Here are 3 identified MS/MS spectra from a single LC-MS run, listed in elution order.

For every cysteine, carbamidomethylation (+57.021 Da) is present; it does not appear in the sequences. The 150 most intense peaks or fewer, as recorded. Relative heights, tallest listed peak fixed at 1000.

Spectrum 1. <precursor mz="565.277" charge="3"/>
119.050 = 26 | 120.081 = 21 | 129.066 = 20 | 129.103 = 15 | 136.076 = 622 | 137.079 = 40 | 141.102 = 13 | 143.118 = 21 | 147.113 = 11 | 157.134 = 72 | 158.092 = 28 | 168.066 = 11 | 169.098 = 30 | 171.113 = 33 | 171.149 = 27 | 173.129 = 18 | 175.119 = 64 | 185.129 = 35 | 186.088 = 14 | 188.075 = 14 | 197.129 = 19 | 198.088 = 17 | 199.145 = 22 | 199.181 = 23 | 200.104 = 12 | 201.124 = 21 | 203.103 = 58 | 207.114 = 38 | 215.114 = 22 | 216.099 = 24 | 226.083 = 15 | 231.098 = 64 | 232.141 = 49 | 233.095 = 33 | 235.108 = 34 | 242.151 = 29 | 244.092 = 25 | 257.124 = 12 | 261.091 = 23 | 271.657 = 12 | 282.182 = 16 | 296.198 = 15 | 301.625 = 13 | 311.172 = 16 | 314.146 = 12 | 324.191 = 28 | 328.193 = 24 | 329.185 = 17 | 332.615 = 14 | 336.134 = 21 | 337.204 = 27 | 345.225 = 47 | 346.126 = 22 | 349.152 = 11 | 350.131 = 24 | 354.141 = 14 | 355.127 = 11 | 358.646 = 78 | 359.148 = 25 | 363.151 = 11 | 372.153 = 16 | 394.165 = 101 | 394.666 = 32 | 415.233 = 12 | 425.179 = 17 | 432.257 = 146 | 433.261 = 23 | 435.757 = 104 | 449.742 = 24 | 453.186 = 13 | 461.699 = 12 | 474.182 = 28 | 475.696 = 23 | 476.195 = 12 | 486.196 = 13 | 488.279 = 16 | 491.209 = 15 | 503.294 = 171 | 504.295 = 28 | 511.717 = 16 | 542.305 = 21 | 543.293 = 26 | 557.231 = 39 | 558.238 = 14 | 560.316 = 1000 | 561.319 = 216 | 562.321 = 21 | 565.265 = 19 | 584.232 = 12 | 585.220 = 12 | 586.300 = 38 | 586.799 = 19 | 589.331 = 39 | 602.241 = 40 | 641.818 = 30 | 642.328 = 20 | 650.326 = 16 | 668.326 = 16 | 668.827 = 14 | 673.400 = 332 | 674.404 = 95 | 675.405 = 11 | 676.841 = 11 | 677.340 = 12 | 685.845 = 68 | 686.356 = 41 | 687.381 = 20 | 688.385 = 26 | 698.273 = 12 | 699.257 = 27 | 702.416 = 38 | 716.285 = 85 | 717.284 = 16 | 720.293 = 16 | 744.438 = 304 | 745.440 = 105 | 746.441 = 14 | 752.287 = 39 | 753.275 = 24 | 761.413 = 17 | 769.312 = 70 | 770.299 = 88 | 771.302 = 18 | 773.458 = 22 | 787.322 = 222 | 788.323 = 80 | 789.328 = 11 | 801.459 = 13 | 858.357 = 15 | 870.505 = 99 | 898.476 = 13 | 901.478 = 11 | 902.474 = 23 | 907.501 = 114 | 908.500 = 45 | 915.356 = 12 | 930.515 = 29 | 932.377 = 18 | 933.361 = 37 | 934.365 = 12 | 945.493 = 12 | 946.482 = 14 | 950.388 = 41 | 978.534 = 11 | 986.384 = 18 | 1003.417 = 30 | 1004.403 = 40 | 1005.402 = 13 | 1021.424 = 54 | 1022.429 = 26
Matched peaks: 175.119 y1 +R, 232.141 y2 +G, 345.225 y3 +L, 432.257 y4 +S, 503.294 y5 +A, 560.316 y6 +G, 673.400 y7 +L, 337.204 y7++, 744.438 y8 +A, 907.501 y9 +Y, 978.534 y10 +A, 231.098 b2 +TE, 346.126 b3 +D, 474.182 b4 +Q, 602.241 b5 +Q, 716.285 b6 +N, 787.322 b7 +A, 950.388 b8 +Y, 1021.424 b9 +A, 158.092 y1-NH3, 215.114 y2-NH3, 415.233 y4-NH3, 542.305 y6-H2O, 543.293 y6-NH3, 271.657 y6-H2O++, 584.232 b5-H2O, 585.220 b5-NH3, 698.273 b6-H2O, 699.257 b6-NH3, 769.312 b7-H2O, 770.299 b7-NH3, 932.377 b8-H2O, 933.361 b8-NH3, 1003.417 b9-H2O, 1004.403 b9-NH3, 203.103 a2, 129.066 GA internal, 143.118 LG-CO internal, 157.134 AL-CO internal, 171.113 LG internal, 173.129 SL-CO internal, 185.129 AL internal, 186.088 NA internal, 198.088 GAS-H2O internal, 201.124 SL internal, 207.114 AY-CO internal, 216.099 GAS internal, 235.108 AY internal, 242.151 ALG internal, 244.092 DQ internal, 257.124 QQ internal, 314.146 QNA internal, 329.185 LGAS internal, 349.152 NAY internal, 372.153 DQQ internal, 486.196 DQQN internal, 136.076 immonium Y, 137.079 immonium Y M+1, 433.261 y4 M+1, 504.295 y5 M+1, 561.319 y6 M+1, 562.321 y6 M+2, 674.404 y7 M+1, 675.405 y7 M+2, 717.284 b6 M+1, 745.440 y8 M+1, 746.441 y8 M+2, 771.302 b7-NH3 M+1, 788.323 b7 M+1, 789.328 b7 M+2, 908.500 y9 M+1, 934.365 b8-NH3 M+1, 1005.402 b9-NH3 M+1, 1022.429 b9 M+1
Rank 1: TEDQQNAYALGASLGR - almost certain, 99%
Elemental formula: C70H112N22O27 | Intensity explained: 74% | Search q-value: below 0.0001

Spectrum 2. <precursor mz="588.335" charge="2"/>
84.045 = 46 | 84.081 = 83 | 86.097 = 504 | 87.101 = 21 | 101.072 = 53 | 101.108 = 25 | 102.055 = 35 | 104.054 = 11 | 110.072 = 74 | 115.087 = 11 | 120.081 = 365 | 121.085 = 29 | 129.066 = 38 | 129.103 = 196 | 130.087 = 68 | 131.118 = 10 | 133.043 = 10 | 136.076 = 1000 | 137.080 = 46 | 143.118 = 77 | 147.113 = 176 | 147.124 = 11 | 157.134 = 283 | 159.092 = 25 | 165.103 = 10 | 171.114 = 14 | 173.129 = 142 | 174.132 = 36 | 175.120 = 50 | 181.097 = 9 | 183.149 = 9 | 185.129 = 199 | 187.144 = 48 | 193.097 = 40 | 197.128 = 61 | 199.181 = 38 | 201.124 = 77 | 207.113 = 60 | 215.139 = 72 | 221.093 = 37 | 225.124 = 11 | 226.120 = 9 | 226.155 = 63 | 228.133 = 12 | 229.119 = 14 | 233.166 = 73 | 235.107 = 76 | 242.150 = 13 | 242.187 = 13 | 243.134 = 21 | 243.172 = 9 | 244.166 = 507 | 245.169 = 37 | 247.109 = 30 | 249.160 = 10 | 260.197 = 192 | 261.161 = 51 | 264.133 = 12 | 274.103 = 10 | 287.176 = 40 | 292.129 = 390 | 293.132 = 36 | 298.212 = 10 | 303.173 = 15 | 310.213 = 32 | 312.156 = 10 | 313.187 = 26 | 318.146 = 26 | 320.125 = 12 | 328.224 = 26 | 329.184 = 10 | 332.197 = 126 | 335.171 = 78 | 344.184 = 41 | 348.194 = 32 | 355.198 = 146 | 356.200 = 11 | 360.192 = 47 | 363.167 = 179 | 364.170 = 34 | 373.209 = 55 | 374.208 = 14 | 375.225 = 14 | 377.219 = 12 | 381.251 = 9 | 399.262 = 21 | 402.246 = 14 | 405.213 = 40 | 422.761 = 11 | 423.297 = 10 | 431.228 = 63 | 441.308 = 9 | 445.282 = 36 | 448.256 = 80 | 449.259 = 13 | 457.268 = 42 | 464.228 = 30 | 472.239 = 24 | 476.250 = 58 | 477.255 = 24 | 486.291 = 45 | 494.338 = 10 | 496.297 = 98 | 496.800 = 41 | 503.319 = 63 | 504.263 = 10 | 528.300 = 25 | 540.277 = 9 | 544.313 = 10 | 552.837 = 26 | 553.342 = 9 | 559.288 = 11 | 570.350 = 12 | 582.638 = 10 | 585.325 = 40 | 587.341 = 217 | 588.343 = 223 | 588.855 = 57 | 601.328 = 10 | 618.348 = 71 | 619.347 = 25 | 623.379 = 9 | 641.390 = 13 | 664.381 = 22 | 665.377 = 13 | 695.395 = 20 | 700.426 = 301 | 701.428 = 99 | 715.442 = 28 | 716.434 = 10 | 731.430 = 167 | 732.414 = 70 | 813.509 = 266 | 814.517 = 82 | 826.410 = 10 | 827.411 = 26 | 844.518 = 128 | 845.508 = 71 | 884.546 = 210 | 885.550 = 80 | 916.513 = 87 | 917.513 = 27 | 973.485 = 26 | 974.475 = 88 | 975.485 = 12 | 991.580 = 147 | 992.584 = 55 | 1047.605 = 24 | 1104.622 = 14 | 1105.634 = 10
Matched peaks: 147.113 y1 +K, 244.166 y2 +P, 373.209 y3 +E, 486.291 y4 +L, 700.426 y6 +IT, 813.509 y7 +L, 884.546 y8 +A, 1047.605 y9 +Y, 1104.622 y10 +G, 129.066 b2 +AG, 292.129 b3 +Y, 363.167 b4 +A, 476.250 b5 +L, 129.103 y1-H2O, 130.087 y1-NH3, 226.155 y2-H2O, 355.198 y3-H2O, 101.072 a2, 264.133 a3, 335.171 a4, 448.256 a5, 588.343 prec++, 187.144 IT-CO internal, 193.097 GY-CO internal, 197.128 IT-H2O internal, 207.113 YA-CO internal, 215.139 IT internal, 221.093 GY internal, 225.124 LE-H2O internal, 235.107 YA internal, 243.134 LE internal, 298.212 ALI internal, 310.213 LIT-H2O internal, 328.224 LIT internal, 344.184 TLE internal, 348.194 YAL internal, 399.262 ALIT internal, 405.213 GYAL internal, 441.308 LITL internal, 457.268 ITLE internal, 84.045 immonium E-H2O, 84.081 immonium K-NH3, 86.097 immonium L/I, 101.108 immonium K, 102.055 immonium E, 136.076 immonium Y, 87.101 immonium L/I M+1, 137.080 immonium Y M+1, 245.169 y2 M+1, 293.132 b3 M+1, 356.200 y3-H2O M+1, 364.170 b4 M+1, 374.208 y3 M+1, 449.259 a5 M+1, 477.255 b5 M+1, 588.855 prec++ M+1, 701.428 y6 M+1, 814.517 y7 M+1, 885.550 y8 M+1, 1105.634 y10 M+1
Rank 1: AGYALITLEPK - almost certain, 99%
Elemental formula: C55H90N12O16 | Intensity explained: 59% | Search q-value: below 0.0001
Probably co-isolated: ALFLLDKDLK, 2+, precursor 588.35. Ions: 185.129 b2, 260.197 y2, 332.197 b3, 375.225 y3, 445.282 b4, 503.319 y4, 618.348 y5, 731.430 y6, 844.518 y7, 916.513 b8, 991.580 y8

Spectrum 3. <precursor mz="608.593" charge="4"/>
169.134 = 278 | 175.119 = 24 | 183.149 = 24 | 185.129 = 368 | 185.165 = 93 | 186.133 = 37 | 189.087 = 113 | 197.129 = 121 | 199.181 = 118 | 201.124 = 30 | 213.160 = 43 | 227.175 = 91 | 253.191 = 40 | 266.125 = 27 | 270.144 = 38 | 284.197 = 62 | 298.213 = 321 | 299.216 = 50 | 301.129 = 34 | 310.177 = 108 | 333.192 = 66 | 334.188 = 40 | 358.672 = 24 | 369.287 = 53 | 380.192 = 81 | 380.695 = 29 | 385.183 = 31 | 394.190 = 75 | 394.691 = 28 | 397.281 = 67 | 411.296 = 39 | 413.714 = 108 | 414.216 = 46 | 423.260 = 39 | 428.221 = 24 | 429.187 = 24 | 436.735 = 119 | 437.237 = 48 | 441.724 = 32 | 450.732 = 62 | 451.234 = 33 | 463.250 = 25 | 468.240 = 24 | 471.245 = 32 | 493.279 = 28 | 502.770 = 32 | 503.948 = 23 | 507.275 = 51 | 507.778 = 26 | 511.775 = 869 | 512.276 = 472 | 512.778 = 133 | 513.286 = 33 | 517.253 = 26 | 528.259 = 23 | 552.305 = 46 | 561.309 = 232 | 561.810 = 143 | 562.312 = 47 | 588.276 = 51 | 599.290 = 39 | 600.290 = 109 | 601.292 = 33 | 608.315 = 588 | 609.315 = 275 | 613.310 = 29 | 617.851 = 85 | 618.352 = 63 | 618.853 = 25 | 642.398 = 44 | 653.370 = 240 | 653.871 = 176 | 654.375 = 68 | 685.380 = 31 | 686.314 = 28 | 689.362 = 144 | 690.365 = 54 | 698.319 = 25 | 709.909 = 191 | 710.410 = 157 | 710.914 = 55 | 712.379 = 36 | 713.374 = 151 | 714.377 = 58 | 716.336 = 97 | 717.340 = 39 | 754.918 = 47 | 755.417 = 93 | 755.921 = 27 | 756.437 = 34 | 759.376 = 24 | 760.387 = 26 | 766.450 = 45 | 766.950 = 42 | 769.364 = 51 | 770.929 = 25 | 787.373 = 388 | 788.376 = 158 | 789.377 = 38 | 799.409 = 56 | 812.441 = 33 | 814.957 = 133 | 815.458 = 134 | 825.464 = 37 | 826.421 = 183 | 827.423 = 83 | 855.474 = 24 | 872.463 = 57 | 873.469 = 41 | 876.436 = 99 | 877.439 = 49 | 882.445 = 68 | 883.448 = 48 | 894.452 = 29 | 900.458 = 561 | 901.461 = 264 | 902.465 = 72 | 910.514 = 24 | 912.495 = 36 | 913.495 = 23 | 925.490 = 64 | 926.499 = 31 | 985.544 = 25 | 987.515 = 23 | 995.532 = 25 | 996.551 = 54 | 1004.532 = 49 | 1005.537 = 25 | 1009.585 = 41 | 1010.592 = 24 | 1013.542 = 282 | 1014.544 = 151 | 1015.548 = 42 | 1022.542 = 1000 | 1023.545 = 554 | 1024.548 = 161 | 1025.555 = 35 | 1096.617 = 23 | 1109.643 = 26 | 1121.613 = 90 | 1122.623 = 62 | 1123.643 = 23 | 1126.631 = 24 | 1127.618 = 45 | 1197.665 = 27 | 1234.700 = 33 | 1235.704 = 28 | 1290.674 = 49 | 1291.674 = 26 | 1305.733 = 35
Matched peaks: 310.177 y2 +YK, 423.260 y3 +I, 552.305 y4 +E, 689.362 y5 +H, 826.421 y6 +H, 413.714 y6++, 925.490 y7 +V, 463.250 y7++, 1022.542 y8 +P, 511.775 y8++, 1121.613 y9 +V, 561.309 y9++, 1234.700 y10 +L, 617.851 y10++, 1305.733 y11 +A, 653.370 y11++, 709.909 y12++ +L, 766.450 y13++ +I, 189.087 b2 +TS, 588.276 b5 +VYH, 716.336 b6 +Q, 358.672 b6++, 787.373 b7 +A, 394.190 b7++, 900.458 b8 +L, 450.732 b8++, 1013.542 b9 +I, 507.275 b9++, 1126.631 b10 +L, 1197.665 b11 +A, 1004.532 y8-H2O, 502.770 y8-H2O++, 270.144 b3-H2O, 698.319 b6-H2O, 769.364 b7-H2O, 385.183 b7-H2O++, 882.445 b8-H2O, 441.724 b8-H2O++, 995.532 b9-H2O, 759.376 a7, 872.463 a8, 985.544 a9, 169.134 VP-CO internal, 185.129 AL internal, 185.165 LV-CO internal, 197.129 VP internal, 199.181 LI-CO internal, 213.160 LV internal, 227.175 LI internal, 266.125 HQ internal, 284.197 ALV internal, 298.213 ALI internal, 301.129 YH internal, 334.188 PVH internal, 380.192 HEI internal, 397.281 LALV internal, 411.296 ALIL internal, 429.187 YHQ internal, 471.245 PVHH internal, 517.253 HHEI internal, 528.259 VYHQ internal, 600.290 PVHHE internal, 713.374 PVHHEI internal, 186.133 AL internal M+1, 299.216 ALI internal M+1, 394.691 b7++ M+1, 414.216 y6++ M+1, 451.234 b8++ M+1, 507.778 b9++ M+1, 512.276 y8++ M+1, 512.778 y8++ M+2, 513.286 y8++ M+3, 561.810 y9++ M+1, 562.312 y9++ M+2, 601.292 PVHHE internal M+1, 618.352 y10++ M+1, 618.853 y10++ M+2, 653.871 y11++ M+1, 654.375 y11++ M+2, 690.365 y5 M+1, 710.410 y12++ M+1, 710.914 y12++ M+2, 714.377 PVHHEI internal M+1, 717.340 b6 M+1, 766.950 y13++ M+1, 788.376 b7 M+1, 789.377 b7 M+2, 827.423 y6 M+1, 873.469 a8 M+1, 883.448 b8-H2O M+1, 901.461 b8 M+1, 902.465 b8 M+2, 926.499 y7 M+1, 1005.537 y8-H2O M+1, 1014.544 b9 M+1, 1015.548 b9 M+2, 1023.545 y8 M+1, 1024.548 y8 M+2, 1025.555 y8 M+3, 1122.623 y9 M+1, 1123.643 y9 M+2, 1235.704 y10 M+1
Rank 1: TSVYHQALILALVPVHHEIYK - almost certain, 99%
Elemental formula: C115H179N29O29 | Intensity explained: 80% | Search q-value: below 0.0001

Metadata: Origin (species): Photorhabdus laumondii. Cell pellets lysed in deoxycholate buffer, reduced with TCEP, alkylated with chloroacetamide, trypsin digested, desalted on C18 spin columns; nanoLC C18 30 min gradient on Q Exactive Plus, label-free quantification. Digestion protease: trypsin.